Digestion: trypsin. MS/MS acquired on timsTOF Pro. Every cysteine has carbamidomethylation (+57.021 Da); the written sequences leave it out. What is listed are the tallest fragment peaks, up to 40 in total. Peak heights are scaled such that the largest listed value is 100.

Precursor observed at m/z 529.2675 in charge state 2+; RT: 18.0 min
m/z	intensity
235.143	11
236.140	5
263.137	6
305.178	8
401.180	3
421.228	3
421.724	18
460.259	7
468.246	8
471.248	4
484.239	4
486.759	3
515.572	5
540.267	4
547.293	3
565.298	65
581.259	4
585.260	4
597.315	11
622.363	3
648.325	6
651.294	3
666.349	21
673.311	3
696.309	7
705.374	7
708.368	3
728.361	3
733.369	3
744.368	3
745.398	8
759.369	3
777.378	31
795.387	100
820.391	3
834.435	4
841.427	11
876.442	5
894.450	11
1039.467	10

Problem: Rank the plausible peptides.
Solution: YVETPYGTK
Est. probability: 99%

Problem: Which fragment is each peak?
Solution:
ion	m/z
a2	235.14
b2	263.14
y3	305.18
y4	468.25
y5-H2O	547.29
y5	565.30
y6-H2O	648.33
y6	666.35
y7-H2O	777.38
y7	795.39
y8-H2O	876.44
y8	894.45

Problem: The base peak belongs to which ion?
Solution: The ion y7 gives the peak at m/z 795.387; it corresponds to the last 7 residues (ETPYGTK), charge 1+.